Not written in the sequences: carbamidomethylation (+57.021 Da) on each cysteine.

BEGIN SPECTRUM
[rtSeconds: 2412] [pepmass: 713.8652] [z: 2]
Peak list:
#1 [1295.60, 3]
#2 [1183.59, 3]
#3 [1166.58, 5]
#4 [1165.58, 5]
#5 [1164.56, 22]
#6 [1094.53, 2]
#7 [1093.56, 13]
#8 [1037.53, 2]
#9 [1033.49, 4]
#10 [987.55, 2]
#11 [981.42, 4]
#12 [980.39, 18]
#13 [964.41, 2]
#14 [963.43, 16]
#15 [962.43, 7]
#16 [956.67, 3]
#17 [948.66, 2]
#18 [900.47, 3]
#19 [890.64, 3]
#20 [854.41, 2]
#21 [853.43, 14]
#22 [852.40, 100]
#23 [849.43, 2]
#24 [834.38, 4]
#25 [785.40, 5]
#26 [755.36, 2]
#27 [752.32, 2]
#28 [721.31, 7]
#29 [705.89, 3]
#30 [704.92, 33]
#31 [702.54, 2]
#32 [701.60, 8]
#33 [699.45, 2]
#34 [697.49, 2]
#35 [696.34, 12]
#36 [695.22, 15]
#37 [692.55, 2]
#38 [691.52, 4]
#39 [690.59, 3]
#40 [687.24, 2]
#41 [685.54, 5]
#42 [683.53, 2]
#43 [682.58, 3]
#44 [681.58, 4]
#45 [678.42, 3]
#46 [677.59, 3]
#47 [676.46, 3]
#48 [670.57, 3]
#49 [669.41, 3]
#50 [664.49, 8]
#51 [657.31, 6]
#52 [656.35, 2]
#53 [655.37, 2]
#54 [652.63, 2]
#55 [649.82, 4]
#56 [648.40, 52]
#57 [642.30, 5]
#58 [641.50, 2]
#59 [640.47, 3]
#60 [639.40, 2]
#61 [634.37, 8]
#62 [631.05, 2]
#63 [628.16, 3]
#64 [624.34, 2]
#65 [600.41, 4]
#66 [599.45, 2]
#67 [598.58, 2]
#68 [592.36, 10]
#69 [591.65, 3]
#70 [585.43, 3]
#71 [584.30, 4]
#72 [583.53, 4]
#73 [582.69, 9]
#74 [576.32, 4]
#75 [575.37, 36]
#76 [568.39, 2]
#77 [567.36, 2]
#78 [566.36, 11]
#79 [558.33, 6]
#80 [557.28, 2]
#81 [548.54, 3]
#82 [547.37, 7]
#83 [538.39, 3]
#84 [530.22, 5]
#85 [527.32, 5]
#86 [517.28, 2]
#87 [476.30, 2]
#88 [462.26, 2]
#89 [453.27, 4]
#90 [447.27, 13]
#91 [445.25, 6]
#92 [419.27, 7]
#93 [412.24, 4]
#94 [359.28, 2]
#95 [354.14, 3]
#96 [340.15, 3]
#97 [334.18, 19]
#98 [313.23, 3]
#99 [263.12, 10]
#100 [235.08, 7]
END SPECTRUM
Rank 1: VYALQPLDHEEL
Est. probability: 99%
Not ruled out: none
PTMs: none
Chemical formula: C65H99N15O21
Calculated mass: 1425.7140 Da
Error: +1.3 ppm
Matched intensity: 63%
Bonds covered: 10 of 11
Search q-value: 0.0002
Termini: one end was not made by the enzyme
Order not fixed by the main ion series: none
Interpreted peaks:
235.08,a2
263.12,b2
334.18,b3
419.27,a4
447.27,b4
527.32,y4
557.28,b5-H2O
558.33,b5-NH3
575.37,b5
576.32,b5 iso1
582.69,y10++
642.30,y5
648.40,b11++
664.49,y11++
704.92,p-H2O++
755.36,y6
785.40,b7
834.38,y7-H2O
852.40,y7
853.43,y7 iso1
900.47,b8
962.43,y8-H2O
963.43,y8-NH3
964.41,y8-NH3 iso1
980.39,y8
981.42,y8 iso1
1037.53,b9
1093.56,y9
1094.53,y9 iso1
1164.56,y10
1165.58,y10 iso1
1295.60,b11

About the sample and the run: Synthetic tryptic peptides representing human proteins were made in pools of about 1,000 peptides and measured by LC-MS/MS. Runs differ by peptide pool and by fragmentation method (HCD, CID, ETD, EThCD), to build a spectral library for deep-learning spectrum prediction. Sample conditions: run type: standard; material: synthetic tryptic peptide pool. Mass spectrometer Orbitrap Fusion ETD, fragmentation CID. Fragment masses are of low resolution, good to about 0.5 m/z. The peptides are synthetic standards.